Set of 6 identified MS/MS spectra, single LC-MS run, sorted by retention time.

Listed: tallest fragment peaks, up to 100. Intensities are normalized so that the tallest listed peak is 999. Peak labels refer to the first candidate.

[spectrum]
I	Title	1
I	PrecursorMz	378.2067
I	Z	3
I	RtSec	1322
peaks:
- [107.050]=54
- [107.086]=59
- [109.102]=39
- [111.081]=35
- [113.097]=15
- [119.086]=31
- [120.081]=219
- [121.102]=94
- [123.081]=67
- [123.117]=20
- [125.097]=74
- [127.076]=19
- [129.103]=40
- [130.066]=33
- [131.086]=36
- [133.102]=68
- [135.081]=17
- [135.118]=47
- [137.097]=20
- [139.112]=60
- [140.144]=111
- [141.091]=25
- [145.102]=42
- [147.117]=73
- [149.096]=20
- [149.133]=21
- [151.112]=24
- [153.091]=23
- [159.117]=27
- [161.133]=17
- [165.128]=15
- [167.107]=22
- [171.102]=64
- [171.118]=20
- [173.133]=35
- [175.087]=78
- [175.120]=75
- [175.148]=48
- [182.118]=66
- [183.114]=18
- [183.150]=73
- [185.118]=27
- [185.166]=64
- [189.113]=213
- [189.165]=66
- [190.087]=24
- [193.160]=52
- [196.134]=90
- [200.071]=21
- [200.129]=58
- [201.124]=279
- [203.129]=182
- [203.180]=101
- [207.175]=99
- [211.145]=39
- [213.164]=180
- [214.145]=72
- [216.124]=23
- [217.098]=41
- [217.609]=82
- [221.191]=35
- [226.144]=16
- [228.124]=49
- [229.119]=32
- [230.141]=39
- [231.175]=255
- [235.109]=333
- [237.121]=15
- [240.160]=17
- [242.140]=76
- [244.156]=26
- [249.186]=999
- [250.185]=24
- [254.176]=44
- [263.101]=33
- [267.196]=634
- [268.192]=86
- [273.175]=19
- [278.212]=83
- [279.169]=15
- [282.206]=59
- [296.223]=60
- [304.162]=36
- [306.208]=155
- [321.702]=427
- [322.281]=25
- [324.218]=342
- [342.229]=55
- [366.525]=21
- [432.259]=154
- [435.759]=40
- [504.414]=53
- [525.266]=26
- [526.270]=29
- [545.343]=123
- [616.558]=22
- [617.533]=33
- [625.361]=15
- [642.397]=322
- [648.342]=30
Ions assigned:
mz,ion
175.120,y1 +R
304.162,y2 +E
432.259,y3 +K
545.343,y4 +L
273.175,y4(2+)
642.397,y5 +P
321.702,y5(2+)
435.759,y7(2+) +DL
263.101,b2 +DF
235.109,a2
120.081,imm(F)
Match: DFDLPLKER, 99%
Modified residues: none; Elemental formula: C51H81N13O16; Precursor neutral mass: 1131.598 Da

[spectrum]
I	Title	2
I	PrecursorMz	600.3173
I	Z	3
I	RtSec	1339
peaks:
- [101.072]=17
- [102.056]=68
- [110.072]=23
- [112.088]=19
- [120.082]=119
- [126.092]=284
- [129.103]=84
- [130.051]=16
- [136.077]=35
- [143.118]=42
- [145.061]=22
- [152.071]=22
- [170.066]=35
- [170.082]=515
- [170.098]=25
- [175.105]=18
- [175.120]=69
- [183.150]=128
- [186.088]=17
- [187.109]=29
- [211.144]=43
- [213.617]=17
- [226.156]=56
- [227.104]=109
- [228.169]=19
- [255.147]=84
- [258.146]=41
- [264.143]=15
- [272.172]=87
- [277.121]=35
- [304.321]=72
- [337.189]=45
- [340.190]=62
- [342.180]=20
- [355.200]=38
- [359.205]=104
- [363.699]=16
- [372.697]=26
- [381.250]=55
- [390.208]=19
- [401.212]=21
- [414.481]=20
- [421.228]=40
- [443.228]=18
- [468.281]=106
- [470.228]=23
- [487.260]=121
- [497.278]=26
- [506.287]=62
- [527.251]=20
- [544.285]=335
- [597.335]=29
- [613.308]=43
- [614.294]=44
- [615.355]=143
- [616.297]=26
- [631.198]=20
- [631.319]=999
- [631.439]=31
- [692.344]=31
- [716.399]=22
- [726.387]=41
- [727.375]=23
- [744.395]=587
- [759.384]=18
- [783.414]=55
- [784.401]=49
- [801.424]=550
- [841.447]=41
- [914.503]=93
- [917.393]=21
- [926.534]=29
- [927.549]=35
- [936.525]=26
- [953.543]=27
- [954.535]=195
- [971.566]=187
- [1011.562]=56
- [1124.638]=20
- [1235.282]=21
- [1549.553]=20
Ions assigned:
mz,ion
175.120,y1 +R
272.172,y2 +P
359.205,y3 +S
487.260,y4 +Q
544.285,y5 +G
631.319,y6 +S
226.156,b2 +KP
355.200,b3 +E
468.281,b4 +L
615.355,b5 +F
744.395,b6 +E
372.697,b6(2+)
841.447,b7 +P
421.228,b7(2+)
954.535,b8 +L
255.147,y2-NH3
342.180,y3-NH3
527.251,y5-NH3
613.308,y6-H2O
614.294,y6-NH3
337.189,b3-H2O
597.335,b5-H2O
726.387,b6-H2O
727.375,b6-NH3
363.699,b6-H2O(2+)
936.525,b8-H2O
716.399,a6
926.534,a8
145.061,int SG
183.150,int PL-CO
186.088,int GQ
211.144,int PL
227.104,int PE
277.121,int FE
340.190,int PEL
390.208,int ELF
616.297,int PELFE
101.072,imm(Q)
102.056,imm(E)
112.088,imm(R-NH3)
120.082,imm(F)
Match: KPELFEPLK(+86.00)SGQSPR, 99%
Modified residues: malonylation on K9; Elemental formula: C80H127N21O26; Precursor neutral mass: 1797.930 Da

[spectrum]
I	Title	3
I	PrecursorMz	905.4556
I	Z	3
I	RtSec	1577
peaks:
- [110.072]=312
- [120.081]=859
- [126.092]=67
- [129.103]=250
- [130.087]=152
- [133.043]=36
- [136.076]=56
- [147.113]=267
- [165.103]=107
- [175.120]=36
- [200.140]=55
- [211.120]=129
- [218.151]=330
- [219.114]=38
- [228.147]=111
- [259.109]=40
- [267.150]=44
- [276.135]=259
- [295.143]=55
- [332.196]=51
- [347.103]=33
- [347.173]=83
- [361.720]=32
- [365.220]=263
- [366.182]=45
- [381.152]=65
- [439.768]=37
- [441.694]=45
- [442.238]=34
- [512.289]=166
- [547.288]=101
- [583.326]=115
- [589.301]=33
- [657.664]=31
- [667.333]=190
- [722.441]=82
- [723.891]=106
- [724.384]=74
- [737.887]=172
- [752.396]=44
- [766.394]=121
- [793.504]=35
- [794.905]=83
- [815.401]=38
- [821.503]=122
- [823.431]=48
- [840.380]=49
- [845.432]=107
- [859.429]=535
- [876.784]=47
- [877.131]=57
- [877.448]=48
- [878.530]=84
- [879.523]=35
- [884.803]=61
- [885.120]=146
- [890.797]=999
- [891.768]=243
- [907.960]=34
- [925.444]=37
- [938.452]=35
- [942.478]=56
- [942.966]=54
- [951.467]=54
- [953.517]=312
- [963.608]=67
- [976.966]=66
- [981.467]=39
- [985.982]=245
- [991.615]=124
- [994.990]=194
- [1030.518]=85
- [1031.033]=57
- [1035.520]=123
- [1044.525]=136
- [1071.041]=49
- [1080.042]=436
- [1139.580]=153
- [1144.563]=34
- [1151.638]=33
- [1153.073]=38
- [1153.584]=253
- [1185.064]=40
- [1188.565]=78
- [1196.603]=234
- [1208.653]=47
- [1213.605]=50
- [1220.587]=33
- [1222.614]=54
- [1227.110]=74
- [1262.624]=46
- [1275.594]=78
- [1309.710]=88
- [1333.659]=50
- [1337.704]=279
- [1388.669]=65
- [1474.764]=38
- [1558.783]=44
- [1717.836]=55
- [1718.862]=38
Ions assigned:
mz,ion
147.113,y1 +K
218.151,y2 +A
365.220,y3 +F
512.289,y4 +F
583.326,y5 +A
953.517,y9
1139.580,y11 +GE
1196.603,y12 +G
1333.659,y13 +H
667.333,y13(2+)
840.380,y16(2+) +C(+57.02)GE
228.147,b2 +AR
129.103,y1-H2O
130.087,y1-NH3
200.140,y2-H2O
752.396,y7-NH3
211.120,b2-NH3
347.103,int C(+57.02)GE
366.182,int AFF
381.152,int GEHG
442.238,int NLK(+86.00)
589.301,int PSSVAF
110.072,imm(H)
120.081,imm(F)
133.043,imm(C(cam))
Match: ARPNLK(+86.00)VGIC(+57.02)GEHGGEPSSVAFFAK, 99%
Modified residues: malonylation on K6 and carbamidomethylation on C10; Elemental formula: C119H184N34O37S; Precursor neutral mass: 2713.345 Da

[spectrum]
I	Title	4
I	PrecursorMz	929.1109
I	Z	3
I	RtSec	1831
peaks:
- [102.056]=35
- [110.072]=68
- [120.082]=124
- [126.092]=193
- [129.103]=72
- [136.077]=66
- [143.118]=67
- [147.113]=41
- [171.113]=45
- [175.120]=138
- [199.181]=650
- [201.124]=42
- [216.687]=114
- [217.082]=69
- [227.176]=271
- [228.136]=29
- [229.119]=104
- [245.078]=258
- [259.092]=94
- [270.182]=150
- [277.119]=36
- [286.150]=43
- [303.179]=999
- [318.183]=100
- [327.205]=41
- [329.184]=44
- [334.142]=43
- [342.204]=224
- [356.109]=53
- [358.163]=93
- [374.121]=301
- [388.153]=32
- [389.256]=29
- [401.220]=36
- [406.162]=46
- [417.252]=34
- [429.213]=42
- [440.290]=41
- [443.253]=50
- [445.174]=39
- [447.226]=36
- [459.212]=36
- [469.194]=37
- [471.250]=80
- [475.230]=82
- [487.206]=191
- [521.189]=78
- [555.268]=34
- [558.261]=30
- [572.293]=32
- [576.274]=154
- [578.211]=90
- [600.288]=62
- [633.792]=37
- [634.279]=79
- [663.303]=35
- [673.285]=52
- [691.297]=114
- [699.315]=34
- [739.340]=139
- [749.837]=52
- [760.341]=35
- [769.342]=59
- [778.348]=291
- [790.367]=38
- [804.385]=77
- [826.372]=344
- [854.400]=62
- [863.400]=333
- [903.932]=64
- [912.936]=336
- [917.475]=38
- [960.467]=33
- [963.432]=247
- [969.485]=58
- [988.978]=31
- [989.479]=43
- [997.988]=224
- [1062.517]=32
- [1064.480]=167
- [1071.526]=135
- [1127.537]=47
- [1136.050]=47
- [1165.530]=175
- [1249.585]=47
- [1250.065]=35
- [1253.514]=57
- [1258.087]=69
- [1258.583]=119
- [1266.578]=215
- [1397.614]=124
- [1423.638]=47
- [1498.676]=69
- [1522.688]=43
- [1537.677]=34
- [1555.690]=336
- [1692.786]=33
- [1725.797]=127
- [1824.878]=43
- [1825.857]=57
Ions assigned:
mz,ion
175.120,y1 +R
303.179,y2 +Q
475.230,y4 +GD
576.274,y5 +T
739.340,y6 +Y
826.372,y7 +S
963.432,y8 +H
1064.480,y9 +T
1165.530,y10 +T
1266.578,y11 +T
633.792,y11(2+)
1397.614,y12 +M
699.315,y12(2+)
1498.676,y13 +T
749.837,y13(2+)
1555.690,y14 +G
778.348,y14(2+)
227.176,b2 +IL
342.204,b3 +D
471.250,b4 +E
600.288,b5 +E
804.385,b7 +FG
286.150,y2-NH3
558.261,y5-H2O
1537.677,y14-H2O
769.342,y14-H2O(2+)
199.181,a2
443.253,a4
572.293,a5
143.118,int GI-CO
171.113,int GI
201.124,int LD-CO
217.082,int DE-CO
229.119,int LD
245.078,int DE
259.092,int EE
270.182,int GIV
277.119,int EF
318.183,int FGI
334.142,int EFG
356.109,int DEE-H2O
358.163,int LDE
374.121,int DEE
388.153,int EEF-H2O
406.162,int EEF
417.252,int FGIV
447.226,int EFGI
487.206,int LDEE
521.189,int DEEF
102.056,imm(E)
110.072,imm(H)
120.082,imm(F)
136.077,imm(Y)
Match: ILDEEFGIVK(+86.00)GTMTTTHSYTGDQR, 99%
Modified residues: malonylation on K10; Elemental formula: C119H185N31O44S; Precursor neutral mass: 2784.311 Da

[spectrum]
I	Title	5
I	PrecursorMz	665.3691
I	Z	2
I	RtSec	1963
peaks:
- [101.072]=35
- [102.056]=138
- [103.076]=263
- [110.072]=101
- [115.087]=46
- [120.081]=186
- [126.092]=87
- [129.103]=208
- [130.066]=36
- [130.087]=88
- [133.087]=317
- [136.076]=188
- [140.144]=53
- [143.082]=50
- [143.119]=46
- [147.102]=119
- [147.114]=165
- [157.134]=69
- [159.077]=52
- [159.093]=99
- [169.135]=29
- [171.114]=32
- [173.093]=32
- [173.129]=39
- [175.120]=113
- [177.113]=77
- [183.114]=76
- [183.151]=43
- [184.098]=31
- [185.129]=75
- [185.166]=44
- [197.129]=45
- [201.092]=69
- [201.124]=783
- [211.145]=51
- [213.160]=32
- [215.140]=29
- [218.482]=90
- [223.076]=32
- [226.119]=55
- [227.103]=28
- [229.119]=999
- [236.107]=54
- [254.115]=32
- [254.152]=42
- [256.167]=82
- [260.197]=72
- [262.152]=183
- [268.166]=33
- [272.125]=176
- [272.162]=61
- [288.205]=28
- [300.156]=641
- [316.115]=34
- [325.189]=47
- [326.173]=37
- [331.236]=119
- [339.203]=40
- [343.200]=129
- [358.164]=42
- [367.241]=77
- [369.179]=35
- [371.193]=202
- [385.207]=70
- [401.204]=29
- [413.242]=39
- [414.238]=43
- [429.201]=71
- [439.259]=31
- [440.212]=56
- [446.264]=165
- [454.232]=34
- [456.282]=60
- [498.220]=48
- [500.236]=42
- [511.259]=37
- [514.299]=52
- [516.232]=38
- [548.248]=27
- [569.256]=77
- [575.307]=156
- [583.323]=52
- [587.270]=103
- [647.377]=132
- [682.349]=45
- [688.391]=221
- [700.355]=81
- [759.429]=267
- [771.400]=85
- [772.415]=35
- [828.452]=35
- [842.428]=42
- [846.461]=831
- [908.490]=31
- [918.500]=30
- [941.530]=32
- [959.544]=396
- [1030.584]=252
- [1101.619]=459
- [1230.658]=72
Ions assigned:
mz,ion
147.114,y1 +K
260.197,y2 +L
331.236,y3 +A
446.264,y4 +D
575.307,y5 +E
688.391,y6 +L
759.429,y7 +A
846.461,y8 +S
959.544,y9 +L
1030.584,y10 +A
1101.619,y11 +A
1230.658,y12 +E
229.119,b2 +VE
300.156,b3 +A
371.193,b4 +A
129.103,y1-H2O
130.087,y1-NH3
828.452,y8-H2O
941.530,y9-H2O
201.124,a2
272.162,a3
343.200,a4
115.087,int AA-CO
143.082,int AA
157.134,int AL-CO
159.077,int SA
173.093,int EA-CO
185.129,int AL
201.092,int EA
254.115,int EAA-H2O
256.167,int AAL
272.125,int EAA
316.115,int EDA
358.164,int LED
385.207,int EAAL
401.204,int SALE
429.201,int ALED
102.056,imm(E)
Match: VEAALSALEDALK, 99%
Modified residues: none; Elemental formula: C58H100N14O21; Precursor neutral mass: 1328.724 Da

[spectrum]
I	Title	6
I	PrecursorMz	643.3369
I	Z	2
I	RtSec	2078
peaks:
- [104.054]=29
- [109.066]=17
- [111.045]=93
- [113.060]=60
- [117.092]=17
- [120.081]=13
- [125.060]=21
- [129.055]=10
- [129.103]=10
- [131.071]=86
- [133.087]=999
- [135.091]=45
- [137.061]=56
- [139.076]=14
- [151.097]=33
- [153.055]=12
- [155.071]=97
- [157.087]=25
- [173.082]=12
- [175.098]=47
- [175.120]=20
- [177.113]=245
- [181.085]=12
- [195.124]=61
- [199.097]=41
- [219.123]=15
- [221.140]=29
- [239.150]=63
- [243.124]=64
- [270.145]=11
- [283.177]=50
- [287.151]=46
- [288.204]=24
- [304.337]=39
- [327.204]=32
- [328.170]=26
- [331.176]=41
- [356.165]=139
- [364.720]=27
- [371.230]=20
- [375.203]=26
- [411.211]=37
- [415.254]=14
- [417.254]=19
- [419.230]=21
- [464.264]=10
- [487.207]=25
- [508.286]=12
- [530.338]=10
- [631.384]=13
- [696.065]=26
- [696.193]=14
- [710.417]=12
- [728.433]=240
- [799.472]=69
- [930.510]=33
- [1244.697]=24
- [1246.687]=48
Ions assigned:
mz,ion
175.120,y1 +R
288.204,y2 +L
530.338,y4 +LE
631.384,y5 +T
728.433,y6 +P
364.720,y6(2+)
799.472,y7 +A
930.510,y8 +M
356.165,b3 +(-17.03)-QMI
487.207,b4 +M
710.417,y6-H2O
328.170,a3
270.145,int APT
104.054,imm(M)
Match: (-17.03)-QMIMAPTLELR, 99%
Modified residues: cyclisation to pyroglutamate on the N-terminus; Elemental formula: C56H96N14O16S2; Precursor neutral mass: 1284.659 Da

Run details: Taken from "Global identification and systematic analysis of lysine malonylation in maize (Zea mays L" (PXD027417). The sample was sourced from Zea mays. Conditions of this sample: strain: Qingnong-11; material: young leaves; time: four-leaf stage; setting: greenhouse, 25 °C; extract: anti-malonyllysine antibody enrichment of tryptic peptides. The peptides come from proteins digested with trypsin. Fragmentation: HCD; instrument: Q Exactive Plus.